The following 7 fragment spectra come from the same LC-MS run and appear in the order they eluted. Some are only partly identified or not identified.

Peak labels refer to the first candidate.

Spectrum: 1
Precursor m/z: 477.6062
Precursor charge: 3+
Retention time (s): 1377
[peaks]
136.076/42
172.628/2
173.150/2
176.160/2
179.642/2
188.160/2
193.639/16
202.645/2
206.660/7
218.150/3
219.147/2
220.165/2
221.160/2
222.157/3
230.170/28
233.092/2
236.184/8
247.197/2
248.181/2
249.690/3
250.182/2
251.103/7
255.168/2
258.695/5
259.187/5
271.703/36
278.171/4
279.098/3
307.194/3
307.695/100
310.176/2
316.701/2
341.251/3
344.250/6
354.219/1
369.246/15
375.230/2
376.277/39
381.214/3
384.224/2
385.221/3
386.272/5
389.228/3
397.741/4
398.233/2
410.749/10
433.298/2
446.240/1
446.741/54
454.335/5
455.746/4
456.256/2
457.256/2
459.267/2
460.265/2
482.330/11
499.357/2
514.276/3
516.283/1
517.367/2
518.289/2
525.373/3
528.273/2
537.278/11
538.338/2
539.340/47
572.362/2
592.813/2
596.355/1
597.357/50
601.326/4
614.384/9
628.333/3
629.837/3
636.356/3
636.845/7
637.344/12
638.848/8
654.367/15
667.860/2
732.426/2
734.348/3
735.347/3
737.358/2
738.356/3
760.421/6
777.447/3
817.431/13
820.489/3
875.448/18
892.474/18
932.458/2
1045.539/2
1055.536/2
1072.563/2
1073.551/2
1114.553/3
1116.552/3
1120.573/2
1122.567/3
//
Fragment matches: Y immonium (136.076), b1++ (193.639), whole tag (230.170), b2++ (250.182), int DY-CO (251.103), int DY (279.098), b3++ (307.695), y1 (376.277), b1 (386.272), b4++ (389.228), b5++ (446.741), b2-NH3 (482.330), b2 (499.357), b6++ (528.273), y2 (539.340), b3-NH3 (597.357), b3 (614.384), y3-H2O (636.356), y3-NH3 (637.344), y3 (654.367), b4-NH3 (760.421), b4 (777.447), y4 (817.431), b5-NH3 (875.448), b5 (892.474), y5 (932.458), y6 (1045.539), b6 (1055.536)
Possible sequences:
1. [+229.1629]-RLDYDYK[+229.1629]	0.99
Matched intensity: 66%; Protein's organism: Rattus norvegicus; Measured neutral mass: 1429.797 Da

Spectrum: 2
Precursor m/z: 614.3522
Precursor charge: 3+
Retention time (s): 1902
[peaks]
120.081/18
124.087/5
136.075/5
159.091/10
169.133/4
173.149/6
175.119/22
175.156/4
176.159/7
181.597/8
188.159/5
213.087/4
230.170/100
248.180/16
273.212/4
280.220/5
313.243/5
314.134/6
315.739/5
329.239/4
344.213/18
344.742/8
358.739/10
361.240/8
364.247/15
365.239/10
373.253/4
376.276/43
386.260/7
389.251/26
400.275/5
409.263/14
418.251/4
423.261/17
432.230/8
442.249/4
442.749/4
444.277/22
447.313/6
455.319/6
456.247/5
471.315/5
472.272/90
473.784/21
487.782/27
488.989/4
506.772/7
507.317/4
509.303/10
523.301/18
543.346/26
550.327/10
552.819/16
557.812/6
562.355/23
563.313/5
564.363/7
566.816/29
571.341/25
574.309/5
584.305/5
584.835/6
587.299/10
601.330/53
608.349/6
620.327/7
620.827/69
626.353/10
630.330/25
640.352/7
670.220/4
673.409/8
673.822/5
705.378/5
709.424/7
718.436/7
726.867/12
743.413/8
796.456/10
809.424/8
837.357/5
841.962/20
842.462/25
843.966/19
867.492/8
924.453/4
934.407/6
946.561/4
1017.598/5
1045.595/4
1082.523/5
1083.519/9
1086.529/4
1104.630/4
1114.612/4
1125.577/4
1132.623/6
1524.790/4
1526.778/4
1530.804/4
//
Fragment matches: F immonium (120.081), W immonium (159.091), whole tag (230.170), b2++ (358.739), y1 (376.276), b3++ (423.261), b4++ (487.782), b5++ (523.301), b6-H2O++ (557.812), y2 (562.355), b6++ (566.816), precursor-H2O+++ (608.349), b7++ (640.352), y3 (709.424), y4 (796.456), y5 (867.492), a5 (1017.598), b5 (1045.595), a6 (1104.630), b6-H2O (1114.612), y7 (1125.577), b6 (1132.623)
Possible sequences:
1. [+229.1629]-K[+229.1629]EEEASFWK[+229.1629]	0.99
Matched intensity: 29%; Protein's organism: Rattus norvegicus; Measured neutral mass: 1840.035 Da

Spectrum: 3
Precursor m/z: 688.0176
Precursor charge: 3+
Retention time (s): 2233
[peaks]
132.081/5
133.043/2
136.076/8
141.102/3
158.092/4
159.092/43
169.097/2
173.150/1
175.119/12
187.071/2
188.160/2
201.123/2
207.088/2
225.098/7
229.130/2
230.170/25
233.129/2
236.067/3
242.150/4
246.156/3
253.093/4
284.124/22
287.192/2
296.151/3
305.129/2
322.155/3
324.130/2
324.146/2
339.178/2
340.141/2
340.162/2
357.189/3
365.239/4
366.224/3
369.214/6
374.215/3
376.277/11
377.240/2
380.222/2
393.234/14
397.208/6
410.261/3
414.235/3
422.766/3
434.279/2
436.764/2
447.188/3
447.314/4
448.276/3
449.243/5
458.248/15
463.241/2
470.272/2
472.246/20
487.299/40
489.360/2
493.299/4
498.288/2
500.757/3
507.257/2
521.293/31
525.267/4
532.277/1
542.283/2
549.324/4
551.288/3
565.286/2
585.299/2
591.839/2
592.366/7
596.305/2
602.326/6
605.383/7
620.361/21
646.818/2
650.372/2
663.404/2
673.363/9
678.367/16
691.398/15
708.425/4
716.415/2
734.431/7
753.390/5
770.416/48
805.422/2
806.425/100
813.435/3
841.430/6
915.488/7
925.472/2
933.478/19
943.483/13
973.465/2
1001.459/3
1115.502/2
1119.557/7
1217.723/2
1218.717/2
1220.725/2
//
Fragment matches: Y immonium (136.076), int PA-CO (141.102), y1-NH3 (158.092), W immonium (159.092), int PA (169.097), y1 (175.119), int AD (187.071), int DH-CO (225.098), y2-NH3 (229.130), whole tag (230.170), int LQ (242.150), y2 (246.156), int DH (253.093), int PAD (284.124), int HW-CO (296.151), int ADH (324.130), int HW (324.146), y3-NH3 (357.189), a1 (365.239), y3 (374.215), b1 (393.234), int PADL (397.208), int YPAD (447.188), b6-H2O++ (463.241), y4-NH3 (470.272), b6++ (472.246), y4 (487.299), a2 (493.299), b2 (521.293), int PADLQ (525.267), b7++ (565.286), y5-NH3 (585.299), a3 (592.366), int PADLQA (596.305), y5 (602.326), b3 (620.361), b8++ (646.818), a4 (663.404), y6 (673.363), b4 (691.398), y7-NH3 (753.390), y7 (770.416), b5 (806.425), a6 (915.488), b6-H2O (925.472), y8 (933.478), b6 (943.483), y9 (1119.557)
Possible sequences:
1. [+229.1629]-YQVADHWYPADLQAR	0.99
Matched intensity: 75%; Protein's organism: Rattus norvegicus; Measured neutral mass: 2061.031 Da

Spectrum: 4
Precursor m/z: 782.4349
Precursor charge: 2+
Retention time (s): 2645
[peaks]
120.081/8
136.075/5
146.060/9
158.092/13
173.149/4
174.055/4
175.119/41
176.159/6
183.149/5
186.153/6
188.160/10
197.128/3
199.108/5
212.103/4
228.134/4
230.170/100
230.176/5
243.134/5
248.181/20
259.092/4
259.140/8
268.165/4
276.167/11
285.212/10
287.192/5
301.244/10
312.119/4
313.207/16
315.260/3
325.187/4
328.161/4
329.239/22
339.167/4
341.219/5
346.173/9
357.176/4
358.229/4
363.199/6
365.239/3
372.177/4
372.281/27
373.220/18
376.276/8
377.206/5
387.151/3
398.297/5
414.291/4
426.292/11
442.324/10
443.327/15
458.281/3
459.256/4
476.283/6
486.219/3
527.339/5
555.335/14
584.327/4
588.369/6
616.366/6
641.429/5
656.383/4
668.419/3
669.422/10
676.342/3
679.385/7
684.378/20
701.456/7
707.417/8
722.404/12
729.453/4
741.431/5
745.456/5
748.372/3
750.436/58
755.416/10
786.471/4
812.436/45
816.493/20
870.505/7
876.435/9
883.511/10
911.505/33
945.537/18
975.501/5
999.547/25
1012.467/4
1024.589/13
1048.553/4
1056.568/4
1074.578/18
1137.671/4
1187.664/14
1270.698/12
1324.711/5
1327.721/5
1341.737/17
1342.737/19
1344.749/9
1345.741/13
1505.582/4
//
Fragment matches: y1-NH3 (158.092), y1 (175.119), int AGV (228.134), whole tag (230.170), y2-NH3 (259.140), y2 (276.167), int AGVI (341.219), y3-NH3 (346.173), int EAGV (357.176), y3 (363.199), int IEE (372.177), b1 (377.206), int EEAG (387.151), b2-CH4SO (426.292), y4-NH3 (459.256), y4 (476.283), b3-CH4SO (555.335), b4-CH4SO (684.378), y7 (745.456), b4 (748.372), precursor-CH4SO++ (750.436), b5-CH4SO (755.416), b6-CH4SO (812.436), y8 (816.493), b6 (876.435), b7-CH4SO (911.505), y9 (945.537), b7 (975.501), b8-CH4SO (1024.589), y10-H2O (1056.568), y10 (1074.578), b9-CH4SO (1137.671), y11 (1187.664), b10-H2O (1270.698)
Possible sequences:
1. [+229.1629]-M[+15.9949]IEEAGVIISTR	0.99
Matched intensity: 52%; Protein's organism: Rattus norvegicus; Measured neutral mass: 1562.855 Da

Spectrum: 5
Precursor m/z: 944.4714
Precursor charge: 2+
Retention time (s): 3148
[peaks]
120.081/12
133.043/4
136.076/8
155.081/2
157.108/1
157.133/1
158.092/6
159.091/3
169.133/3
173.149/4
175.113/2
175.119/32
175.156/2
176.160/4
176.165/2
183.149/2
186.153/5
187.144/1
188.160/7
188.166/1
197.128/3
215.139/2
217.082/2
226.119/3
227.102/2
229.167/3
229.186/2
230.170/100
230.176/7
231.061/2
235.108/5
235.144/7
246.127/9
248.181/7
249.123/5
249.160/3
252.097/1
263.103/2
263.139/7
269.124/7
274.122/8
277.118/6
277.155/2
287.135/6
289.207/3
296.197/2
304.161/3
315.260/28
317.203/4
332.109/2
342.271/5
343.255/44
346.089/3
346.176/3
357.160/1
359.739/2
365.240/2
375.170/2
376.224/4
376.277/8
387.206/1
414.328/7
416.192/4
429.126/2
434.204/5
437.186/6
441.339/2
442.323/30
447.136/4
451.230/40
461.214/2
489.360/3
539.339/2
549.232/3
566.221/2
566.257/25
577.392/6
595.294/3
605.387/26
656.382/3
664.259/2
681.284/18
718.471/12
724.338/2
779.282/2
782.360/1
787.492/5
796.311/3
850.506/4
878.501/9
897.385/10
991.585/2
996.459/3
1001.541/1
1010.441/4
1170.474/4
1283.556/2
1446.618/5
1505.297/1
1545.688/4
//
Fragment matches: F immonium (120.081), C(cam) immonium (133.043), Y immonium (136.076), y1-H2O (157.108), y1-NH3 (158.092), y1 (175.119), int IT-CO (187.144), int IT-H2O (197.128), int IT (215.139), int TD (217.082), whole tag (230.170), int DD (231.061), int DF-CO (235.108), int VY-CO (235.144), int LC[+57.0215]-CO (246.127), int FE-CO (249.123), int YL-CO (249.160), int DF (263.103), int VY (263.139), int LC[+57.0215] (274.122), int FE (277.118), int YL (277.155), y2-NH3 (287.135), y2 (304.161), a1 (315.260), int TDD (332.109), b1 (343.255), int DDD (346.089), int C[+57.0215]IT-H2O (357.160), int C[+57.0215]IT (375.170), int VYL (376.224), int LC[+57.0215]I (387.206), a2 (414.328), y3-NH3 (434.204), int YLC[+57.0215] (437.186), b2 (442.323), int TDDD (447.136), y3 (451.230), y4-NH3 (549.232), y4 (566.257), a3 (577.392), b3 (605.387), y5-NH3 (664.259), y5 (681.284), b4 (718.471), y6-NH3 (779.282), y6 (796.311), a5 (850.506), b5 (878.501), b6 (991.585), y8 (1010.441), y9 (1170.474), y10 (1283.556), y11 (1446.618), y12 (1545.688)
Possible sequences:
1. [+229.1629]-IVYLC[+57.0215]ITDDDFER	0.99
Matched intensity: 79%; Measured neutral mass: 1886.928 Da

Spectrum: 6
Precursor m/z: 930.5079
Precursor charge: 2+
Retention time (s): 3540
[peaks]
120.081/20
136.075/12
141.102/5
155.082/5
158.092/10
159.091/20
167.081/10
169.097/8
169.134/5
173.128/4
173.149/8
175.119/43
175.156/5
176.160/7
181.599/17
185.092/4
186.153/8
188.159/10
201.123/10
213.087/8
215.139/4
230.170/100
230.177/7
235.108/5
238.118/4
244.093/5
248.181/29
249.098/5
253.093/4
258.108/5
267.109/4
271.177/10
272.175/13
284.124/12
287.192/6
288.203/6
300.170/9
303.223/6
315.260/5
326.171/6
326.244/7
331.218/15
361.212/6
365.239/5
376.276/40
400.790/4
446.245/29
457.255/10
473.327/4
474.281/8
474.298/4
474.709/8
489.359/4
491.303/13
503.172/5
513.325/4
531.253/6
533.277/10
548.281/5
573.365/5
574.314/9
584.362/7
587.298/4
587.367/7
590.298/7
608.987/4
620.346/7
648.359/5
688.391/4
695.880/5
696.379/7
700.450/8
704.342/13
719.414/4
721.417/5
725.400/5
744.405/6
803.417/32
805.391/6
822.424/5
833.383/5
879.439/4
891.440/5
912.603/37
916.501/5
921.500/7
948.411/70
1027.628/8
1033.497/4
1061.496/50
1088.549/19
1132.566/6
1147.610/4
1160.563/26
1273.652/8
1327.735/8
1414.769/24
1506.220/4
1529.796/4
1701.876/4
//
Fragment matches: y1-NH3 (158.092), W immonium (159.091), y1 (175.119), whole tag (230.170), int NE (244.093), y2-NH3 (271.177), int IW-CO (272.175), y2 (288.203), int IW (300.170), a1 (303.223), int LVI (326.244), b1 (331.218), b2 (446.245), y3-NH3 (457.255), y3 (474.281), b3 (533.277), y4 (587.367), b4 (590.298), y5 (700.450), b5 (704.342), a6 (805.391), b6 (833.383), y7 (912.603), precursor-H2O++ (921.500), b7 (948.411), y8 (1027.628), a8 (1033.497), b8 (1061.496), a9 (1132.566), b9 (1160.563), b10 (1273.652), y11 (1327.735), y12 (1414.769), y13 (1529.796)
Possible sequences:
1. [+229.1629]-TDSGNEDLVIIWLR	0.99
Matched intensity: 54%; Protein's organism: Rattus norvegicus; Measured neutral mass: 1859.001 Da

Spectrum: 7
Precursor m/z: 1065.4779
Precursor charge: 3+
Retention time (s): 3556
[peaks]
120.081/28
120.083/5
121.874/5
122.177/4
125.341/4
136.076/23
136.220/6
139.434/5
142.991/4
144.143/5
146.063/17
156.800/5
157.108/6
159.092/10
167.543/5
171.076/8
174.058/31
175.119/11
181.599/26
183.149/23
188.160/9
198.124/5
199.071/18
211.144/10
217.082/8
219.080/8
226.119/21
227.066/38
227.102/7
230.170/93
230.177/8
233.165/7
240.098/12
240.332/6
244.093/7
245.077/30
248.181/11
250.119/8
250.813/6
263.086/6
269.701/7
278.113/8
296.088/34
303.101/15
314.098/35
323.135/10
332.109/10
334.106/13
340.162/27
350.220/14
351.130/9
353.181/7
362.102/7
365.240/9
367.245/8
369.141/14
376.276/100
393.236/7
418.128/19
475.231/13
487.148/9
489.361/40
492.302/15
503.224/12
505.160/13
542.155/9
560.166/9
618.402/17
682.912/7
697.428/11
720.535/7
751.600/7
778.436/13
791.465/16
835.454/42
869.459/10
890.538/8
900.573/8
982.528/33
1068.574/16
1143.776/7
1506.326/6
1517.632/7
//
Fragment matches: F immonium (120.081), Y immonium (136.076), a1 (146.063), b1 (174.058), whole tag (230.170), b2 (303.101), int EDS-H2O (314.098), int EDS (332.109), int DSM (334.106), int PQN (340.162), int DMD (362.102), int PLR (367.245), y1 (376.276), b3 (418.128), b4-H2O (487.148), y2 (489.361), int PQNY (503.224), b4 (505.160), y3 (618.402), y4 (778.436), y5 (835.454), y6 (982.528)
Possible sequences:
1. [+42.0106]-MEDSMDMDM[+15.9949]SPLRPQNYLFGC[+57.0215]ELK[+229.1629]	0.35
2. [+42.0106]-MEDSMDM[+15.9949]DMSPLRPQNYLFGC[+57.0215]ELK[+229.1629]	0.35
3. [+42.0106]-MEDSM[+15.9949]DMDMSPLRPQNYLFGC[+57.0215]ELK[+229.1629]	0.20
Protein's organism: Rattus norvegicus; Measured neutral mass: 3193.412 Da

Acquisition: The sample was obtained from Rattus norvegicus. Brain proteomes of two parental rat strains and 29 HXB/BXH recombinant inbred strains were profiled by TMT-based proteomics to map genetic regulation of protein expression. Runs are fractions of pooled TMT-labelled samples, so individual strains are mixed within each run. Conditions of this sample: material: whole brain. Enzyme used for proteolysis: trypsin. Note that the data were acquired on Orbitrap Fusion with HCD fragmentation.